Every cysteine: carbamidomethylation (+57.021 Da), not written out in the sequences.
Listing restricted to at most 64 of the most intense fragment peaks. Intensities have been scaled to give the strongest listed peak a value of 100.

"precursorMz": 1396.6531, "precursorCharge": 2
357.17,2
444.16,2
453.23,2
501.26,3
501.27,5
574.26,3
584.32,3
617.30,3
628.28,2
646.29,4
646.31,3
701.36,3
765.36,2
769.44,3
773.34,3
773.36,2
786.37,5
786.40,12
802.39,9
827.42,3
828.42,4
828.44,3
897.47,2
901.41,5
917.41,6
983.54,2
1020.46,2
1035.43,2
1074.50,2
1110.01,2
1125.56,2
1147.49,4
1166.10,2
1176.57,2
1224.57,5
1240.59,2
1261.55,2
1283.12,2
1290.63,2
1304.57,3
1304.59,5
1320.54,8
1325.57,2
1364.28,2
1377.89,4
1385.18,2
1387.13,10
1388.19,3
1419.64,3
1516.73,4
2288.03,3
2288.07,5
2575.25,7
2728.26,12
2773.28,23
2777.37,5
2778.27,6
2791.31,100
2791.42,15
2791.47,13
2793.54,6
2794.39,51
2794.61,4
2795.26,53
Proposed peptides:
1. NMVTGAAQM(+15.99)DGAILVCAATDGPMPQTR - fair
2. NMVTGAAQMDGAILVCAATDGPM(+15.99)PQTR - speculative
Localization is not certain.
Organism: Chryseobacterium nematophagum
Assigned peaks, taking the likeliest candidate:
357.17,2 [?]
444.16,2 [?]
453.23,2 [?]
501.26,3 [?]
501.27,5 [y4]
574.26,3 [b6]
584.32,3 [?]
617.30,3 [?]
628.28,2 [b7-NH3]
646.29,4 [?]
646.31,3 [?]
701.36,3 [?]
765.36,2 [?]
769.44,3 [?]
773.34,3 [?]
773.36,2 [b8]
786.37,5 [?]
786.40,12 [y7]
802.39,9 [?]
827.42,3 [?]
828.42,4 [?]
828.44,3 [?]
897.47,2 [?]
901.41,5 [y8]
917.41,6 [?]
983.54,2 [?]
1020.46,2 [?]
1035.43,2 [b10]
1074.50,2 [y20++]
1110.01,2 [y21++]
1125.56,2 [?]
1147.49,4 [?]
1166.10,2 [?]
1176.57,2 [?]
1224.57,5 [y24++]
1240.59,2 [?]
1261.55,2 [?]
1283.12,2 [?]
1290.63,2 [?]
1304.57,3 [y12]
1304.59,5 [?]
1320.54,8 [?]
1325.57,2 [?]
1364.28,2 [?]
1377.89,4 [?]
1385.18,2 [?]
1387.13,10 [?]
1388.19,3 [?]
1419.64,3 [?]
1516.73,4 [y14]
2288.03,3 [?]
2288.07,5 [?]
2575.25,7 [?]
2728.26,12 [?]
2773.28,23 [?]
2777.37,5 [?]
2778.27,6 [?]
2791.31,100 [?]
2791.42,15 [?]
2791.47,13 [?]
2793.54,6 [?]
2794.39,51 [?]
2794.61,4 [?]
2795.26,53 [?]

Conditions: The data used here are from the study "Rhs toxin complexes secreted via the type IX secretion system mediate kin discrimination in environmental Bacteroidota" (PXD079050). Species of origin: Chryseobacterium nematophagum. The sample: material: culture supernatant (secreted proteins); time: overnight culture; extract: TCA precipitation. The proteins underwent trypsin digestion. The spectra were recorded on timsTOF HT.